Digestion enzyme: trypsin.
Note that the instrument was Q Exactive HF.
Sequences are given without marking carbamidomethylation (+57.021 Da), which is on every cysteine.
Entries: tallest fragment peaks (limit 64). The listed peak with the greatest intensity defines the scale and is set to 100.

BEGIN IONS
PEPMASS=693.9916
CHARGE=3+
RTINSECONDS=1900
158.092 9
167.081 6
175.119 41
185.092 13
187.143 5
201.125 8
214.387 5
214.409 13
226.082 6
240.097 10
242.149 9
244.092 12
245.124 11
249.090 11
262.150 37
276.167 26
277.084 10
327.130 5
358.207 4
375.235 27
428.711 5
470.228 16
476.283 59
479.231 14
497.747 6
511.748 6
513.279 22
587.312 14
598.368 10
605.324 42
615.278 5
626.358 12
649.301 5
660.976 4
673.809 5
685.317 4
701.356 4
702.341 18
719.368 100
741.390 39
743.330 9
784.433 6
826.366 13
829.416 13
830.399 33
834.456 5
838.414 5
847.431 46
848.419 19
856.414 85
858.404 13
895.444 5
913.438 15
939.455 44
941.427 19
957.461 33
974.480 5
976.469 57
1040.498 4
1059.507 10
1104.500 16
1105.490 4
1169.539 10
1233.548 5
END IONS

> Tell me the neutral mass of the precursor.
Multiplying (m/z − 1.00728) by 3 gives a neutral mass of 2078.953 Da.

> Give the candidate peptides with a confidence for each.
{"IQRDLDDTM(+15.99)EQNETLSR": "99%"}

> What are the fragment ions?
y6 719.37
b7 856.41
y4 476.28
y8 976.47
y7 847.43
b8-H2O 939.46
y5 605.32
y1 175.12
b6 741.39
y2 262.15
y7-NH3 830.40
b8 957.46
y3 375.24
b4 513.28
y6-NH3 702.34
b9 1104.50
b8-H2O++ 470.23
y5-H2O 587.31
b8++ 479.23
y7-H2O 829.42
b5 626.36
int. NE 244.09
int. TM(+15.99) 249.09
y2-NH3 245.12
y9-CH4SO 1059.51
b10-CH4SO 1169.54
int. M(+15.99)E 277.08
a5 598.37
b2 242.15
y1-NH3 158.09
int. LS 201.13
int. NE-H2O 226.08
b10 1233.55
b7-H2O 838.41
b7++ 428.71
b9-CH4SO 1040.50
y6-H2O 701.36
y3-NH3 358.21
y9-H2O 1105.49

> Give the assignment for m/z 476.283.
mz=476.283; ion=y4; description=the last 4 residues (TLSR), charge 1+

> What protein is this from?
Myosin motor domain-containing protein (DPMN_026642, A0A9D4RDQ0), residues 1796 to 1812.